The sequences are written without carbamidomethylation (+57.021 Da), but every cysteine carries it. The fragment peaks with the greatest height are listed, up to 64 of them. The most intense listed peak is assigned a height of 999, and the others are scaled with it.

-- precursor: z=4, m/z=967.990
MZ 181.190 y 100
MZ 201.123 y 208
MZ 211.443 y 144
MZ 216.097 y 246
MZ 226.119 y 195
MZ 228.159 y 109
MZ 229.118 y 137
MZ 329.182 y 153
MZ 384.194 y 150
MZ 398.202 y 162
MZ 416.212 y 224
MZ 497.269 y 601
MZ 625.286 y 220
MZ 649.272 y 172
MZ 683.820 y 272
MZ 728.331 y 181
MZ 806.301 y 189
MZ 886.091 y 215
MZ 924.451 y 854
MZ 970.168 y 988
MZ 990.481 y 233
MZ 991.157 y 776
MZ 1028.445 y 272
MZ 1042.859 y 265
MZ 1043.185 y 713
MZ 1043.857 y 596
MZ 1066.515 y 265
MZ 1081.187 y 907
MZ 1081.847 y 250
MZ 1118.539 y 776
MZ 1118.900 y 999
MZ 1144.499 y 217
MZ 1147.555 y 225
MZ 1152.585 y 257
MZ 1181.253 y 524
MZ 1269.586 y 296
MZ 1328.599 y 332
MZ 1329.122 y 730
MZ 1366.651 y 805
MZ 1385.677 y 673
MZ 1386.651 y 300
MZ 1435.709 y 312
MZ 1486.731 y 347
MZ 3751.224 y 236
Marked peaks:
201.123: b2
216.097: internal-SQ
226.119: internal-PQ
229.118: internal-ID
329.182: b3
398.202: b4-H2O
416.212: b4
497.269: b5-H2O
683.820: y10++
728.331: y5
1028.445: y7
1042.859: y27+++
1043.185: y27+++ M+1
1081.187: y28+++
1118.900: y29+++
1269.586: y9
1329.122: y22++
1366.651: y10
1385.677: y23++
ID: LSQSVIDGVTVLGGQ[+0.9840]FHDYGLLTTPQLHYMVYCR
Probability correct: 55%
Not ruled out: LSQSVIDGVTVLGGQFHDYGLLTTPQLHYMVYCR via the M+1 peak, probability 30%
A deamidated peptide is hard to tell from a heavier isotope of the unmodified one.
Protein's organism: Homo sapiens | Neutral mass: 3867.931 Da

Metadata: Sample: Homo sapiens. The sample: strain: U87 glioma cell line; genotype: wild type (parental, without EGFRvIII); treatment: erlotinib; extract: phosphotyrosine immunoprecipitation. The proteins were cleaved with trypsin. The method of fragmentation was HCD.